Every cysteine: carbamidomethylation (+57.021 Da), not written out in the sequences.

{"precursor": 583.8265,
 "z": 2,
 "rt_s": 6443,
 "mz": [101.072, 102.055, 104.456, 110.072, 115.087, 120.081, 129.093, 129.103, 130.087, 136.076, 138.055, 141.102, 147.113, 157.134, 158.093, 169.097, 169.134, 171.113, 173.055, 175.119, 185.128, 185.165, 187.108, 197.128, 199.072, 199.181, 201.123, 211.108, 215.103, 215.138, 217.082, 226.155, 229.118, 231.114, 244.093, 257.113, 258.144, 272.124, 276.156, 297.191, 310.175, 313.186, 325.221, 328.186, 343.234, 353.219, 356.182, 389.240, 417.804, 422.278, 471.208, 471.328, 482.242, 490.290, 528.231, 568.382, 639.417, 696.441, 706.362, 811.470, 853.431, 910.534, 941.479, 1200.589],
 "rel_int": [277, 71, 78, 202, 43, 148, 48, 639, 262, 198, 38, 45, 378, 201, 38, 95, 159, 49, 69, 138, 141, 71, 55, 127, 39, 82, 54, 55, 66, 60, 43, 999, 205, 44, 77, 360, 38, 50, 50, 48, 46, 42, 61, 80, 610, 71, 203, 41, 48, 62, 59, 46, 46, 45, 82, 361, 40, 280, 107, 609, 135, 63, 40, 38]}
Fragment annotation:
- y1-18, 129.103
- y1-17, 130.087
- internal AP-28, 141.102
- y1, 147.113
- internal AP, 169.097
- internal PV-28, 169.134
- internal DG, 173.055
- internal VD-28, 187.108
- internal PV, 197.128
- internal VD, 215.103
- internal PK, 226.155
- a2, 229.118
- internal DGA, 244.093
- b2, 257.113
- internal VDG, 272.124
- internal APK, 297.191
- y3-18, 325.221
- a3, 328.186
- y3, 343.234
- b3, 356.182
- internal PKPV, 422.278
- b4, 471.208
- y4, 471.328
- b5, 528.231
- y5, 568.382
- y6, 639.417
- y7, 696.441
- y8, 811.470
- y9, 910.534
Potential peptides:
- (+27.99)-DLVDGAPKPVK (good)
Modified residues: formylation on the N-terminus
Formula: C52H87N13O17
Precursor error: +3.6 ppm
Intensity explained: 68%
Bonds covered: 8 of 10
From protein: Large ribosomal subunit protein bL12 (rplL, Q7WRE0)
Location: 92-102
Taxon: Bordetella bronchiseptica
Observed mass: 1165.638 Da
Residues whose order the peaks leave open: D1-L2, P9-V10

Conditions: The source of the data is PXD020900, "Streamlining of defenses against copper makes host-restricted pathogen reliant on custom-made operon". This sample is of Bordetella bronchiseptica origin. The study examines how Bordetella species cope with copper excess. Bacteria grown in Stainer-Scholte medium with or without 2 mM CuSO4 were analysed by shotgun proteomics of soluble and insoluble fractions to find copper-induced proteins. Experimental condition: material: cells; medium: Stainer-Scholte medium. The peptides result from digestion with trypsin. Run on Q Exactive.